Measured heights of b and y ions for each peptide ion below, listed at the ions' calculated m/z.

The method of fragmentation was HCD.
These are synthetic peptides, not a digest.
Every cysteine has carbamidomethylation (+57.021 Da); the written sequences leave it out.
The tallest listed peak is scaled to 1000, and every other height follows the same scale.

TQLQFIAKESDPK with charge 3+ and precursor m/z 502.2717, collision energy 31
147.1128 119 [y1]
180.0999 18 [y3++]
230.1135 339 [b2]
244.1656 1000 [y2]
343.1976 59 [b3]
446.2245 12 [y4]
471.2562 22 [b4]
517.7795 18 [y9++]
573.8113 8 [b10++]
575.2672 22 [y5]
581.8088 25 [y10++]
618.3246 20 [b5]
631.3248 11 [b11++]
638.3508 113 [y11++]
702.3801 23 [y12++]
703.3621 26 [y6]
731.4086 8 [b6]
774.3992 70 [y7]
887.4833 29 [y8]
1034.5516 77 [y9]

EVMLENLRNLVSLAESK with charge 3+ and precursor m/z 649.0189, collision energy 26
147.1128 49 [y1]
229.1183 189 [b2]
234.1448 71 [y2]
360.1588 60 [b3]
367.2082 21 [y7++]
434.2245 79 [y4]
493.2604 16 [b8++]
547.3086 53 [y5]
550.2819 24 [b9++]
558.8222 84 [y10++]
615.3643 104 [y11++]
634.3406 462 [y6]
672.3857 297 [y12++]
733.4091 239 [y7]
736.9070 847 [y13++]
793.4490 588 [y14++]
846.4931 23 [y8]
858.9693 1000 [y15++]
908.5035 26 [y16++]
960.5360 49 [y9]

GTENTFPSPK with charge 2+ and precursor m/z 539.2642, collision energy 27
147.1128 38 [y1]
159.0764 363 [b2]
244.1656 345 [y2]
288.1190 55 [b3]
331.1976 198 [y3]
338.6869 8 [y6++]
395.7083 15 [y7++]
402.1619 56 [b4]
428.2504 1000 [y4]
460.2296 96 [y8++]
503.2096 82 [b5]
510.7535 59 [y9++]
575.3188 482 [y5]
650.2780 56 [b6]
676.3665 371 [y6]
747.3308 12 [b7]
790.4094 649 [y7]
834.3629 17 [b8]
919.4520 429 [y8]

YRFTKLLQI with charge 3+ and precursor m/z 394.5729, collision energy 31
132.1019 1000 [y1]
320.1717 366 [b2]
405.2371 788 [b6++]
461.7791 393 [b7++]
525.8083 441 [b8++]
568.2878 563 [b4]
696.3828 881 [b5]
809.4669 555 [b6]

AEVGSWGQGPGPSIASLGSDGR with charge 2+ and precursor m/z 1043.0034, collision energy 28
175.1190 35 [y1]
201.0870 109 [b2]
232.1404 228 [y2]
300.1554 46 [b3]
347.1674 79 [y3]
357.1768 51 [b4]
434.1994 103 [y4]
444.2089 86 [b5]
491.2209 521 [y5]
530.2751 10 [y11++]
604.3049 213 [y6]
607.3122 85 [y13++]
630.2882 107 [b6]
635.8229 107 [y14++]
687.3097 61 [b7]
691.3369 462 [y7]
699.8522 42 [y15++]
728.3630 85 [y16++]
762.3741 507 [y8]
815.3682 161 [b8]
821.4026 259 [y17++]
864.9186 52 [y18++]
872.3897 175 [b9]
875.4581 121 [y9]
893.4294 119 [y19++]
942.9636 172 [y20++]
962.4902 36 [y10]
969.4424 8 [b10]
1026.4640 43 [b11]
1059.5430 266 [y11]
1116.5643 95 [y12]
1123.5167 11 [b12]
1210.5487 17 [b13]
1213.6172 783 [y13]
1270.6385 1000 [y14]
1323.6328 52 [b14]
1394.6699 56 [b15]
1398.6971 166 [y15]
1455.7186 550 [y16]
1481.7019 19 [b16]
1594.7860 22 [b17]
1641.7980 63 [y17]
1651.8075 7 [b18]
1728.8300 25 [y18]
1785.8514 30 [y19]

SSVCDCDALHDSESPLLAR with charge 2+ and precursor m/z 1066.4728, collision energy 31
175.0713 43 [b2]
175.1190 189 [y1]
246.1561 162 [y2]
274.1397 50 [b3]
359.2401 100 [y3]
434.1704 40 [b4]
472.3242 16 [y4]
549.1973 66 [b5]
562.7884 111 [y10++]
569.3770 262 [y5]
619.3304 19 [y11++]
654.8489 56 [y12++]
656.4090 337 [y6]
712.3624 19 [y13++]
785.4516 95 [y7]
792.3777 263 [y14++]
824.2549 78 [b7]
849.8912 98 [y15++]
872.4836 537 [y8]
895.2921 73 [b8]
929.9066 326 [y16++]
979.4407 142 [y17++]
987.5106 603 [y9]
1008.3761 46 [b9]
1022.9568 62 [y18++]
1124.5695 1000 [y10]
1145.4351 130 [b10]
1237.6536 308 [y11]
1260.4619 142 [b11]
1308.6907 242 [y12]
1347.4940 30 [b12]
1423.7175 119 [y13]
1476.5366 53 [b13]
1563.5686 50 [b14]
1583.7483 73 [y14]
1698.7751 81 [y15]
1773.7054 32 [b16]
1858.8058 56 [y16]
1886.7896 15 [b17]
1957.8267 18 [b18]

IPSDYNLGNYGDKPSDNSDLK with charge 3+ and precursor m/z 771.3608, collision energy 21
147.1128 118 [y1]
211.1441 345 [b2]
260.1969 727 [y2]
298.1761 90 [b3]
413.2031 103 [b4]
438.2089 69 [y8++]
502.2564 258 [y9++]
576.2988 151 [y5]
588.2806 37 [y11++]
669.8123 56 [y12++]
690.3093 95 [b6]
691.3257 72 [y6]
719.3359 26 [b13++]
726.8337 44 [y13++]
755.3444 372 [y14++]
803.3934 103 [b7]
811.8865 105 [y15++]
860.4149 36 [b8]
868.8917 371 [b16++]
868.9080 371 [y16++]
875.4105 472 [y8]
950.4396 261 [y17++]
974.4578 57 [b9]
1007.9531 169 [y18++]
1026.9427 758 [b19++]
1051.4691 1000 [y19++]
1083.4847 104 [b20++]
1099.9955 562 [y20++]
1137.5211 38 [b10]
1175.5538 38 [y11]
1309.5696 156 [b12]

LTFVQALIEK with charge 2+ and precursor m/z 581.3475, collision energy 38
147.1128 1000 [y1]
215.1390 797 [b2]
276.1554 298 [y2]
389.2395 359 [y3]
502.3235 409 [y4]
573.3607 509 [y5]
701.4192 894 [y6]
800.4876 536 [y7]
947.5560 401 [y8]

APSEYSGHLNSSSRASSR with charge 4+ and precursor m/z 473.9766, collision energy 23
169.0972 100 [b2]
256.1292 12 [b3]
385.1718 13 [b4]
415.1774 33 [b8++]
419.2123 18 [y8++]
420.2131 28 [y12+++]
420.2201 28 [y4]
449.2238 68 [y13+++]
471.7194 14 [b9++]
476.2338 87 [y9++]
503.5782 229 [y14+++]
532.7758 102 [y10++]
546.5924 110 [y15+++]
575.6031 1000 [y16+++]
601.3052 18 [y11++]
607.9540 280 [y17+++]
629.8160 34 [y12++]
673.3320 54 [y13++]
692.2886 4 [b7]
754.8636 57 [y14++]
819.3849 11 [y15++]
829.3475 11 [b8]
862.9009 9 [y16++]

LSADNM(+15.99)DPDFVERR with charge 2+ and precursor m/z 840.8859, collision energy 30
175.1190 131 [y1]
201.1234 9 [b2]
331.2201 166 [y2]
387.1874 16 [b4]
459.7432 852 [y7++]
501.2303 20 [b5]
590.7744 16 [y9++]
647.7959 530 [y10++]
705.3093 16 [y11++]
706.3995 305 [y5]
740.8279 15 [y12++]
763.2927 465 [b7]
918.4792 1000 [y7]
975.3724 82 [b9]
1506.6530 36 [b13]

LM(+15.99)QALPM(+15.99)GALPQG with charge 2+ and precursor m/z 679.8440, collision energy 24
204.0979 36 [y2]
261.1267 22 [b2]
301.1506 1000 [y3]
389.1853 30 [b3]
414.2347 104 [y4]
460.2224 144 [b4]
542.2933 16 [y6]
573.3065 245 [b5]
670.3593 28 [b6]
786.3815 392 [y8]
817.3947 20 [b7]
874.4161 22 [b8]
899.4655 18 [y9]
945.4532 119 [b9]
1058.5374 380 [b10]

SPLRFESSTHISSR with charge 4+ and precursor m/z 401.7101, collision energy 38
175.1190 281 [y1]
185.0921 43 [b2]
227.6423 8 [b4++]
231.6372 4 [y4++]
262.1510 76 [y2]
300.1666 276 [y5++]
349.1830 952 [y3]
350.6905 36 [y6++]
365.6978 39 [b6++]
394.2065 15 [y7++]
409.2138 17 [b7++]
436.2215 20 [y11+++]
437.7225 33 [y8++]
448.2299 6 [b12+++]
454.2773 16 [b4]
462.2671 1000 [y4]
473.9161 99 [y12+++]
477.2405 4 [b13+++]
502.2438 11 [y9++]
506.2671 23 [y13+++]
575.7780 11 [y10++]
599.3260 217 [y5]
601.3456 14 [b5]
653.8286 8 [y11++]
700.3737 47 [y6]
710.3706 12 [y12++]
730.3882 43 [b6]
787.4057 38 [y7]
817.4203 56 [b7]
874.4377 86 [y8]
904.4523 5 [b8]
1003.4803 7 [y9]